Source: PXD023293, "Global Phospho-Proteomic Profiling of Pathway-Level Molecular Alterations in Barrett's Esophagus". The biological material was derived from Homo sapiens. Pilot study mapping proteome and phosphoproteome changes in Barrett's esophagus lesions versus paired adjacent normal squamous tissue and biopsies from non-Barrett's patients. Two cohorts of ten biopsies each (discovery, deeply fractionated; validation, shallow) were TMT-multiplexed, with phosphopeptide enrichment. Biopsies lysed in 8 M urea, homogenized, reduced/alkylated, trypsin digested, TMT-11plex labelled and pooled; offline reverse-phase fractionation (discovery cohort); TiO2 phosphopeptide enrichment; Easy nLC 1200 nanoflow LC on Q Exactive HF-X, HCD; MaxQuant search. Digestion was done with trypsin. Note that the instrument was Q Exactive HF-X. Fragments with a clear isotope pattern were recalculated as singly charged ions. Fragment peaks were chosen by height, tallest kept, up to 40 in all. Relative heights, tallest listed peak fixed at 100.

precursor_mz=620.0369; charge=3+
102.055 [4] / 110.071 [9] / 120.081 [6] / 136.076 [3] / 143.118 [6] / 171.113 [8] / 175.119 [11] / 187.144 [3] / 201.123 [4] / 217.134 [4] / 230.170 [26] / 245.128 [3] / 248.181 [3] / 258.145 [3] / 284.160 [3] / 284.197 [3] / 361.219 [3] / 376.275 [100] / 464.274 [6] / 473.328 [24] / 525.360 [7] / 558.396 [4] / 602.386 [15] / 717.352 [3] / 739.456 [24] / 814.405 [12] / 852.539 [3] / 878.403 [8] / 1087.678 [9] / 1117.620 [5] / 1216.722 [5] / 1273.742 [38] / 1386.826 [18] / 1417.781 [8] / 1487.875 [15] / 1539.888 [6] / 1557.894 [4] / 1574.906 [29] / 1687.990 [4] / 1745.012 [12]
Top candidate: LGLSTLGELK[TMT6plex]QNLSR
ID confidence: 99%
PTMs: a TMT 6/10/11-plex tag on K10
Molecular formula: C78[13C]4H145N22[15N]O25
Theoretical neutral mass: 1857.0887 Da
Precursor error: +0.1 ppm
Matched intensity: 42%
Bond coverage: 9 of 14
Observed mass: 1857.089 Da
Stretches of unproven order: L9-S14
Annotated peaks:
102.055 [4] = imm(E) / 110.071 [9] = ? / 120.081 [6] = ? / 136.076 [3] = ? / 143.118 [6] = a2 / 171.113 [8] = b2 / 175.119 [11] = y1 / 187.144 [3] = ? / 201.123 [4] = ? / 217.134 [4] = ? / 230.170 [26] = cleaved tag / 245.128 [3] = y2-17 / 248.181 [3] = ? / 258.145 [3] = int. GLS / 284.160 [3] = ? / 284.197 [3] = b3 / 361.219 [3] = ? / 376.275 [100] = ? / 464.274 [6] = ? / 473.328 [24] = ? / 525.360 [7] = ? / 558.396 [4] = ? / 602.386 [15] = ? / 717.352 [3] = ? / 739.456 [24] = ? / 814.405 [12] = ? / 852.539 [3] = ? / 878.403 [8] = ? / 1087.678 [9] = y7 / 1117.620 [5] = ? / 1216.722 [5] = y8 / 1273.742 [38] = y9 / 1386.826 [18] = y10 / 1417.781 [8] = ? / 1487.875 [15] = y11 / 1539.888 [6] = ? / 1557.894 [4] = ? / 1574.906 [29] = y12 / 1687.990 [4] = y13 / 1745.012 [12] = y14